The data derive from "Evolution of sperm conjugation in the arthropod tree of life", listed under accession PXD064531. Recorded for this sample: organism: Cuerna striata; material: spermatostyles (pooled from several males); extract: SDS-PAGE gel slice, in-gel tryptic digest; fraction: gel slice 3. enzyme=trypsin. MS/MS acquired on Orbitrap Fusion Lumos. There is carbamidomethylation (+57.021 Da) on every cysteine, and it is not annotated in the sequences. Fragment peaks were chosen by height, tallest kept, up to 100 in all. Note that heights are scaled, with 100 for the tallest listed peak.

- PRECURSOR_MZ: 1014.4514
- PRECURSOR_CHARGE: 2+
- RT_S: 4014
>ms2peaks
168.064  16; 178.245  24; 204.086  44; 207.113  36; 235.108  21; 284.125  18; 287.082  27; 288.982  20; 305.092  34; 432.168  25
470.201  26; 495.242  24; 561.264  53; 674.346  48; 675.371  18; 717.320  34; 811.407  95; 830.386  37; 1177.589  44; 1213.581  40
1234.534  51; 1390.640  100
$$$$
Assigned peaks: y5 561.264, y6 674.346, y7 811.407, y12 1390.640, b2 235.108, a2 207.113, internal CGS-H2O 287.082, internal CGS 305.092, internal YMH 432.168
Candidate sequences: {"AYCGSVGVEYMHIGNQDK": "strong, 90%"}
Mods: only the fixed ones | Elemental formula: C86H130N24O29S2 | Monoisotopic mass: 2026.8877 Da | Mass error: +0.3 ppm | Matched intensity: 53% | Neutral mass: 2026.888 Da